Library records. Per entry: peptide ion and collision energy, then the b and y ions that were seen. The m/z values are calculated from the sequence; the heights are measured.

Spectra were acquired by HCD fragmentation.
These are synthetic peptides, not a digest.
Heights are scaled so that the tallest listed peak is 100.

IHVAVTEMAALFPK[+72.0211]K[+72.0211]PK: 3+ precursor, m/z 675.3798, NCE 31
147.113 (27) y1+ / 244.166 (16) y2+ / 251.150 (16) b2+ / 350.219 (18) b3+ / 371.229 (33) y5++
375.711 (7) b7++ / 421.256 (14) b4+ / 441.231 (7) b8++ / 444.282 (13) y3+ / 444.763 (29) y6++
476.750 (14) b9++ / 501.305 (5) y7++ / 520.324 (4) b5+ / 572.342 (2) y9++ / 621.372 (12) b6+
644.398 (5) y4+ / 741.451 (100) y5+ / 750.414 (21) b7+ / 881.455 (11) b8+ / 887.495 (2) y15++
888.519 (52) y6+ / 890.987 (2) b15++ / 939.513 (1) b16++ / 952.492 (14) b9+ / 1001.603 (1) y7+
1023.529 (52) b10+ / 1072.640 (13) y8+ / 1136.613 (7) b11+ / 1283.682 (2) b12+

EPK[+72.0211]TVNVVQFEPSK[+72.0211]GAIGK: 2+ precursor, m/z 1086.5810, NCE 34
147.113 (30) y1+ / 204.134 (58) y2+ / 227.103 (7) b2+ / 317.218 (18) y3+ / 388.255 (13) y4+
427.219 (24) b3+ / 445.277 (43) y5+ / 645.393 (29) y6+ / 829.478 (100) y8+ / 958.520 (16) y9+
1105.589 (17) y10+ / 1233.647 (13) y11+ / 1332.716 (15) y12+

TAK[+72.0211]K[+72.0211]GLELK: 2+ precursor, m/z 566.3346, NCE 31
147.113 (77) y1+ / 173.092 (38) b2+ / 260.197 (32) y2+ / 373.208 (35) b3+ / 389.239 (9) y3+
480.292 (53) y7++ / 502.324 (22) y4+ / 515.811 (8) y8++ / 559.345 (100) y5+ / 573.324 (22) b4+
630.346 (7) b5+ / 743.430 (8) b6+ / 759.461 (56) y6+ / 872.472 (2) b7+ / 959.577 (71) y7+
1030.614 (3) y8+

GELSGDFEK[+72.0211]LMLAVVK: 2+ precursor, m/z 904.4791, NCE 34
147.113 (54) y1+ / 187.071 (100) b2+ / 246.181 (51) y2+ / 300.155 (30) b3+ / 345.250 (23) y3+
387.187 (20) b4+ / 416.287 (51) y4+ / 529.371 (29) y5+ / 559.236 (5) b6+ / 660.411 (33) y6+
773.495 (39) y7+ / 973.611 (30) y8+ / 1035.463 (6) b9+ / 1102.654 (17) y9+ / 1249.722 (14) y10+
1421.771 (6) y12+

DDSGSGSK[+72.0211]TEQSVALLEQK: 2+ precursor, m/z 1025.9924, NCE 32
147.113 (29) y1+ / 231.061 (12) b2+ / 275.171 (45) y2+ / 318.093 (7) b3+ / 375.115 (9) b4+
404.214 (54) y3+ / 462.147 (11) b5+ / 517.298 (100) y4+ / 519.168 (7) b6+ / 630.382 (78) y5+
701.419 (68) y6+ / 800.488 (26) y7+ / 806.316 (12) b8+ / 867.449 (7) y16++ / 887.520 (75) y8+
888.910 (10) b17++ / 907.364 (13) b9+ / 910.965 (13) y17++ / 968.479 (5) y18++ / 1015.578 (16) y9+
1036.406 (5) b10+ / 1144.621 (48) y10+ / 1164.465 (4) b11+ / 1245.668 (82) y11+ / 1445.785 (25) y12+
1532.817 (1) y13+ / 1534.687 (2) b15+ / 1589.838 (27) y14+

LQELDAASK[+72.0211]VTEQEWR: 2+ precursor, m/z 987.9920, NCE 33
175.119 (20) y1+ / 242.150 (77) b2+ / 361.198 (34) y2+ / 371.193 (66) b3+ / 484.277 (7) b4+
490.241 (13) y3+ / 599.304 (8) b5+ / 618.299 (30) y4+ / 670.341 (5) b6+ / 741.378 (6) b7+
747.342 (16) y5+ / 848.390 (66) y6+ / 947.458 (51) y7+ / 1028.526 (2) b9+ / 1147.574 (38) y8+
1234.606 (100) y9+ / 1305.643 (67) y10+ / 1376.680 (59) y11+ / 1491.707 (66) y12+ / 1604.792 (24) y13+
1733.834 (26) y14+

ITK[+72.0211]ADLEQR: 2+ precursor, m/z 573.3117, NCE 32
175.119 (38) y1+ / 215.139 (23) b2+ / 301.163 (3) b5++ / 303.178 (17) y2+ / 366.188 (2) y6++
415.255 (10) b3+ / 432.220 (14) y3+ / 466.246 (29) y7++ / 486.292 (1) b4+ / 516.770 (17) y8++
545.304 (26) y4+ / 601.319 (6) b5+ / 660.331 (52) y5+ / 714.403 (1) b6+ / 731.368 (100) y6+
931.484 (61) y7+ / 1032.532 (30) y8+

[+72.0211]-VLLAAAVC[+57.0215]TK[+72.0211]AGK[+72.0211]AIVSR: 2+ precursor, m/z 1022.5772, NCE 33
175.119 (40) y1+ / 262.151 (16) y2+ / 285.181 (70) b2+ / 361.219 (35) y3+ / 398.265 (52) b3+
469.302 (100) b4+ / 540.339 (81) b5+ / 545.341 (21) y5+ / 611.376 (45) b6+ / 710.445 (33) b7+
802.478 (48) y7+ / 873.515 (27) y8+ / 1174.679 (31) y10+

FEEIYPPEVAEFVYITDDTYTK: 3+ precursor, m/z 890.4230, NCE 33
147.113 (50) y1+ / 248.160 (17) y2+ / 277.118 (76) b2+ / 406.161 (94) b3+ / 411.224 (17) y3+
512.271 (40) y4+ / 519.245 (24) b4+ / 682.308 (17) b5+ / 843.373 (100) y7+ / 956.457 (49) y8+
1005.456 (22) b8+ / 1119.520 (89) y9+ / 1218.589 (20) y10+